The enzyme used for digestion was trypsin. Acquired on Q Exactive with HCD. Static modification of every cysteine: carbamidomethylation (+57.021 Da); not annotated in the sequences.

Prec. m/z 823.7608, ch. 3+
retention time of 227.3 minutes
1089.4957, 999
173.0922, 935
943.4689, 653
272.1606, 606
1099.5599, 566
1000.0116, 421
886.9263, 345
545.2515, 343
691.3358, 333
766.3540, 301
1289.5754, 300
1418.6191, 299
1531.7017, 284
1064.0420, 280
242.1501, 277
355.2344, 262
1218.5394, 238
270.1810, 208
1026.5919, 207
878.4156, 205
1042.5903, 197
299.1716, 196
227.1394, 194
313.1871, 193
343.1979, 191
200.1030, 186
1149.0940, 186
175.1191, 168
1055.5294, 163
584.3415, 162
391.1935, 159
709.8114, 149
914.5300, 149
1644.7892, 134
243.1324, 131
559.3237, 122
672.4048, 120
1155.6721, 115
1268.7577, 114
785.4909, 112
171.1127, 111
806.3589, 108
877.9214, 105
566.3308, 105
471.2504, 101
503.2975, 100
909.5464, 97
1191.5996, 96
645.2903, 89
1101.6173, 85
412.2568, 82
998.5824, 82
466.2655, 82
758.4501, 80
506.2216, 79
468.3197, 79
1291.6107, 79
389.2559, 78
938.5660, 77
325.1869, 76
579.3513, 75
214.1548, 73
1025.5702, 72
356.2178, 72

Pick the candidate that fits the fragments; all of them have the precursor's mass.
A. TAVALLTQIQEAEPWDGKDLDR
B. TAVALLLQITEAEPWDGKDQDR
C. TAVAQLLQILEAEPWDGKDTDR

Answer: C (TAVAQLLQILEAEPWDGKDTDR).

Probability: 0.99
Peaks accounted for: 171.11 int AV, 173.09 b2, 175.12 y1, 200.10 int AQ, 214.15 int QL-CO, 242.15 int QL, 243.13 int LE, 272.16 b3, 299.17 int VAQ, 313.19 int AQL, 325.19 b4-H2O, 343.20 b4, 355.23 int QLL, 356.22 int ILE, 391.19 y3, 412.26 int VAQL, 468.32 int LLQI, 506.22 y4, 545.25 y9(2+), 566.33 b6-H2O, 584.34 b6, 645.29 y11(2+), 691.34 y6, 709.81 y12(2+), 766.35 y13(2+), 806.36 y7, 877.92 y15-H2O(2+), 878.42 y15-NH3(2+), 886.93 y15(2+), 938.57 b9, 943.47 y16(2+), 1000.01 y17(2+), 1055.53 y18-NH3(2+), 1064.04 y18(2+), 1089.50 y9, 1099.56 y19(2+), 1149.09 y20(2+), 1218.54 y10, 1289.58 y11, 1418.62 y12, 1531.70 y13, 1644.79 y14